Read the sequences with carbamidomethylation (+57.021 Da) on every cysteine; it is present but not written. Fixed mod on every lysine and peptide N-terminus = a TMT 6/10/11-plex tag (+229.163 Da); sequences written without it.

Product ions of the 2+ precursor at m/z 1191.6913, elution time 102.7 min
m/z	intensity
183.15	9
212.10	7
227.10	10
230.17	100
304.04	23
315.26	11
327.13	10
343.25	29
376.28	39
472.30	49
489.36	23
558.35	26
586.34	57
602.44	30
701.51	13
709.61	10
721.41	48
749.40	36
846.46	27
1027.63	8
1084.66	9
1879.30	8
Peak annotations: 376.28 = y1 | 489.36 = y2 | 602.44 = y3 | 701.51 = y4 | 1027.63 = y7 | 1084.66 = y8 | 343.25 = b1 | 472.30 = b2 | 586.34 = b3 | 749.40 = b4 | 846.46 = b5 | 315.26 = a1 | 558.35 = a3 | 721.41 = a4 | 212.10 = int. PN | 227.10 = int. PE | 327.13 = int. PND | 230.17 = tag ion
Candidates:
- LENYPIPELGPNDVLLK [0.99]
Modified residues: only the fixed ones
Calculated mass: 2381.3612 Da
Mass error: +2.9 ppm
Share of listed intensity explained: 91%
Source protein: Sorbitol dehydrogenase (Sord, Q64442)
Protein's organism: Mus musculus
Measured neutral mass: 2381.368 Da

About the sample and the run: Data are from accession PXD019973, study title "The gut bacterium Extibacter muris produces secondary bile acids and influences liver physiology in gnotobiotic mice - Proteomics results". The sample was sourced from Mus musculus. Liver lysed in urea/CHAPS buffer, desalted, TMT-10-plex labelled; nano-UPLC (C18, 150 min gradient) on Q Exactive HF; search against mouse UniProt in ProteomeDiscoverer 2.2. Recorded for this sample: material: liver. Proteins were cut into peptides with trypsin. Recorded on Q Exactive HF.